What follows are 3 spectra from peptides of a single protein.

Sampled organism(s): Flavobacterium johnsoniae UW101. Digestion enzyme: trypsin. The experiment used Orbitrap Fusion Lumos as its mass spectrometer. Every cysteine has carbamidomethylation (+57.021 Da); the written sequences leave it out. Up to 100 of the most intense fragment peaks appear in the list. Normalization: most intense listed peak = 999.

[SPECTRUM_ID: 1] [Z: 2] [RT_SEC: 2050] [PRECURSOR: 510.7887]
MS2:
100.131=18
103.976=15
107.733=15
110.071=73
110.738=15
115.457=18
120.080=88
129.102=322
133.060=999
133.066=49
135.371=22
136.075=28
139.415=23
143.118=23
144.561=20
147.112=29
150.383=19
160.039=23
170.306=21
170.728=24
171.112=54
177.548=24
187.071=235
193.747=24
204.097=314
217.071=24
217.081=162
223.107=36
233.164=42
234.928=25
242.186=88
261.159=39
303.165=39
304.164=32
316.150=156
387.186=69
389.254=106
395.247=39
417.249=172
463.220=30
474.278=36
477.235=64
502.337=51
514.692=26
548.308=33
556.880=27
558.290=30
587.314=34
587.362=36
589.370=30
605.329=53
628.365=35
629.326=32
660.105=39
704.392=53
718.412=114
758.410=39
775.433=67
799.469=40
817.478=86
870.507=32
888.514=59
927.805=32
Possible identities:
#1 IKFISEVAN 99%
Annotated peaks: y1 +N at 133.060, y2 +A at 204.097, y3 +V at 303.165, b2 +IK at 242.186, b3 +F at 389.254, b4 +I at 502.337, b5 +S at 589.370, b6 +E at 718.412, b7 +V at 817.478, b8 +A at 888.514, y2-NH3 at 187.071, b7-H2O at 799.469, b8-H2O at 870.507, int. VA-CO at 143.118, int. VA at 171.112, int. SE at 217.081, int. FI-CO at 233.164, int. FI at 261.159, int. SEV at 316.150, int. SEVA at 387.186, int. FISE at 477.235, immonium F at 120.080

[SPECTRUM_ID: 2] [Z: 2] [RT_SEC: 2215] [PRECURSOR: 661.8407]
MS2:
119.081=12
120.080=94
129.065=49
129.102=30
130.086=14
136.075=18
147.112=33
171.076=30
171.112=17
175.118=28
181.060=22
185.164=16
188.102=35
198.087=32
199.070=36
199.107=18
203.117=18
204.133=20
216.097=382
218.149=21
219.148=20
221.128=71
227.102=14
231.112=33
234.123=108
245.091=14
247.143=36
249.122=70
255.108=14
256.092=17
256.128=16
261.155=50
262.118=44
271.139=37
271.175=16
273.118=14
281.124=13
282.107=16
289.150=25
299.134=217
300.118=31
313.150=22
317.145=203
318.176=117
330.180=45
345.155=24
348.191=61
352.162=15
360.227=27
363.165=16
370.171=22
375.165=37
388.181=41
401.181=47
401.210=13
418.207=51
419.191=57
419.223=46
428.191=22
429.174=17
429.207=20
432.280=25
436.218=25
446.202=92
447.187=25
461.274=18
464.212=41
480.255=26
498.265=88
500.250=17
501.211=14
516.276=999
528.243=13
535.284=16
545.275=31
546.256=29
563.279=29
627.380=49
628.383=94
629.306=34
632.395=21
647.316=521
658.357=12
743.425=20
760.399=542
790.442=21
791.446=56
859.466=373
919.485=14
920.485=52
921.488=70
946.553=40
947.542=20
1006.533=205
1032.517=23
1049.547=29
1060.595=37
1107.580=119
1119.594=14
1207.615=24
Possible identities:
#1 TNTFVIMPTGGGK 99%
Annotated peaks: y1 +K at 147.112, y2 +G at 204.133, y3 +G at 261.155, y4 +G at 318.176, y5 +T at 419.223, y6 +P at 516.276, y7 +M at 647.316, y8 +I at 760.399, y9 +V at 859.466, y10 +F at 1006.533, y11 +T at 1107.580, b2 +TN at 216.097, b3 +T at 317.145, b4 +F at 464.212, b5 +V at 563.279, y1-H2O at 129.102, y1-NH3 at 130.086, y5-H2O at 401.210, y6-H2O at 498.265, y7-H2O at 629.306, b2-H2O at 198.087, b2-NH3 at 199.070, b3-H2O at 299.134, b3-NH3 at 300.118, b4-H2O at 446.202, b4-NH3 at 447.187, b5-H2O at 545.275, b5-NH3 at 546.256, b6-H2O at 658.357, a2 at 188.102, a3 at 289.150, a4 at 436.218, a5 at 535.284, int. PT-CO at 171.112, int. PT at 199.107, int. FV-CO at 219.148, int. TF-CO at 221.128, int. TF-H2O at 231.112, int. FV at 247.143, int. TF at 249.122, int. PTG at 256.128, int. TGGG at 273.118, int. PTGG at 313.150, int. TFV-H2O at 330.180, int. NTF-H2O at 345.155, int. TFV at 348.191, int. FVI at 360.227, int. NTF at 363.165, int. PTGGG at 370.171, int. TFVI at 461.274, immonium F at 120.080

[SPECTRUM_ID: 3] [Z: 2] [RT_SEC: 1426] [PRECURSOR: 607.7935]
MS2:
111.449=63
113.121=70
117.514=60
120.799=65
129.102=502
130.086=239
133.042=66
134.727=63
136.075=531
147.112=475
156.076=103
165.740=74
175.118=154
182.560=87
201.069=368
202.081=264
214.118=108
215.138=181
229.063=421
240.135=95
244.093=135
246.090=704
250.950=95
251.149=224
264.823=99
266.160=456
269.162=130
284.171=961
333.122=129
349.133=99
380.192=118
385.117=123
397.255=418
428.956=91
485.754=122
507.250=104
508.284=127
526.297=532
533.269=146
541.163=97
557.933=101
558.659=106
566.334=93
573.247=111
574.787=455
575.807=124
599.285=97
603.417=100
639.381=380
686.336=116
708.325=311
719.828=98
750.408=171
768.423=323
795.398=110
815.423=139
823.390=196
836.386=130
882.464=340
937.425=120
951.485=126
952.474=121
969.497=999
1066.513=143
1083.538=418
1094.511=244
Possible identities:
#1 MNSNEIEIHK 99%
Annotated peaks: y1 +K at 147.112, y2 +H at 284.171, y3 +I at 397.255, y4 +E at 526.297, y5 +I at 639.381, y6 +E at 768.423, y7 +N at 882.464, y8 +S at 969.497, y9 +N at 1083.538, b2 +MN at 246.090, b3 +S at 333.122, y1-H2O at 129.102, y1-NH3 at 130.086, y2-H2O at 266.160, y4-H2O at 508.284, y6-H2O at 750.408, y8-H2O at 951.485, y8-NH3 at 952.474, y9-NH3 at 1066.513, y9-H2O(2+) at 533.269, b2-NH3 at 229.063, precursor-NH3(2+) at 599.285, int. NS at 202.081, int. NE at 244.093, int. IH at 251.149, int. EIH at 380.192

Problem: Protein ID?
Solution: DNA helicase RecQ (Fjoh_0281, A5FNA4).

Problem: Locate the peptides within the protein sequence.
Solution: MNSNEIEIHK (1-10), TNTFVIMPTGGGK (36-48), IKFISEVAN (723-731).

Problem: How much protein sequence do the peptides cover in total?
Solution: 32 out of 731 residues (4%).